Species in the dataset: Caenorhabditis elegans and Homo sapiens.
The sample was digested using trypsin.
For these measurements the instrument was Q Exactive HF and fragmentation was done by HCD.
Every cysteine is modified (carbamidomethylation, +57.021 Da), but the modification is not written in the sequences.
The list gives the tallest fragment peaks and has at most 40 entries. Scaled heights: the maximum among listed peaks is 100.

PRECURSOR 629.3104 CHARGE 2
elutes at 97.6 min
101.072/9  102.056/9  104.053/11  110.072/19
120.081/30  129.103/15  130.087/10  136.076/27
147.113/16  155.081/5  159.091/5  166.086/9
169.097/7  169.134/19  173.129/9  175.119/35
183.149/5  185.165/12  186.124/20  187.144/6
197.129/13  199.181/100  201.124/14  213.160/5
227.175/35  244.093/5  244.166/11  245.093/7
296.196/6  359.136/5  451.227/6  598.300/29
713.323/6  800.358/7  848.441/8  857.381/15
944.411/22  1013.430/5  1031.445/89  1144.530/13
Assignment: ILSSGSDFFER (prob. 99%)
Modified residues: none
Mass error: +2.0 ppm
Backbone bonds with an ion: 9 of 10
Organism: Caenorhabditis elegans
Measured neutral mass: 1256.606 Da
Stretches of unproven order: F9-E10
Explained peaks: a2 199.181 | y9 1031.445 | y1 175.119 | b2 227.175 | immonium F 120.081 | y4 598.300 | y8 944.411 | y7 857.381 | LS internal 201.124 | y10 1144.530 | immonium E 102.056 | LS-28 internal 173.129 | y6 800.358 | b3-18 296.196 | y3 451.227 | y5 713.323 | y9-18 1013.430